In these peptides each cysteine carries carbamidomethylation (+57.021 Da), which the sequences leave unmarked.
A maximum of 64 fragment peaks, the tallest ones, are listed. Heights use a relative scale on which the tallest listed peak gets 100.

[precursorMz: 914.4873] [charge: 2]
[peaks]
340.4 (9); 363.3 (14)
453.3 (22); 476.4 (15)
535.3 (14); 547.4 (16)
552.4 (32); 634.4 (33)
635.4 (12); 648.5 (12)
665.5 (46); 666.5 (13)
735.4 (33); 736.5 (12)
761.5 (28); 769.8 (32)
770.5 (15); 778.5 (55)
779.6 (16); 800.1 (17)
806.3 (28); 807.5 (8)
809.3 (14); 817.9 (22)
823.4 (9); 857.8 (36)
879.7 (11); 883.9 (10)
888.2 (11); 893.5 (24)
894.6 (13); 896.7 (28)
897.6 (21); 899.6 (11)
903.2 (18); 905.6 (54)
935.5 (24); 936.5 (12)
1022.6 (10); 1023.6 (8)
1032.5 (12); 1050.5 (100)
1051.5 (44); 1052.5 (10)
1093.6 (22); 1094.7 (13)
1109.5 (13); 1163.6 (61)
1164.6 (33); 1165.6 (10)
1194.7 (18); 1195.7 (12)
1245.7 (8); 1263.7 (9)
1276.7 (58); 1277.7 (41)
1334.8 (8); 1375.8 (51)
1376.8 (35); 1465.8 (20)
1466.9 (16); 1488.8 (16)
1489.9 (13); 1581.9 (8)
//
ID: NPQIVLLDEATSALDTK
Conf.: 0.99
Other possibilities: none
Elemental formula: C79H134N20O29
Calculated monoisotopic mass: 1826.9626 Da
Error: -1.4 ppm
Backbone bonds with an ion: 13 of 16
Marked peaks:
340.4,b3
363.3,y3
453.3,b4
476.4,y4
535.3,b5-NH3
547.4,y5
552.4,b5
634.4,y6
635.4,y6 M+1
648.5,b6-NH3
665.5,b6
666.5,b6 M+1
735.4,y7
736.5,y7 M+1
761.5,b7-NH3
778.5,b7
779.6,b7 M+1
800.1,y15-H2O^2
857.8,y16^2
893.5,b8
894.6,b8 M+1
905.6,prec-H2O^2
935.5,y9
936.5,y9 M+1
1022.6,b9
1023.6,b9 M+1
1032.5,y10-H2O
1050.5,y10
1051.5,y10 M+1
1093.6,b10
1094.7,b10 M+1
1163.6,y11
1164.6,y11 M+1
1194.7,b11
1195.7,b11 M+1
1263.7,b12-H2O
1276.7,y12
1277.7,y12 M+1
1334.8,b13-H2O
1375.8,y13
1376.8,y13 M+1
1465.8,b14
1466.9,b14 M+1
1488.8,y14
1489.9,y14 M+1

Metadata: The sample was taken from Magallana gigas. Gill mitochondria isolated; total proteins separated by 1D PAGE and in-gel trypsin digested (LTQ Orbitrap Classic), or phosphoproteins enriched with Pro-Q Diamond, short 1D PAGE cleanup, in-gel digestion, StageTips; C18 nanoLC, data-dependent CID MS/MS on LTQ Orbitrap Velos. Sample details: material: gill mitochondria; extract: phosphoprotein-enriched mitochondrial proteins. The sample was digested using trypsin. Fragment masses are of low resolution, good to about 0.5 m/z.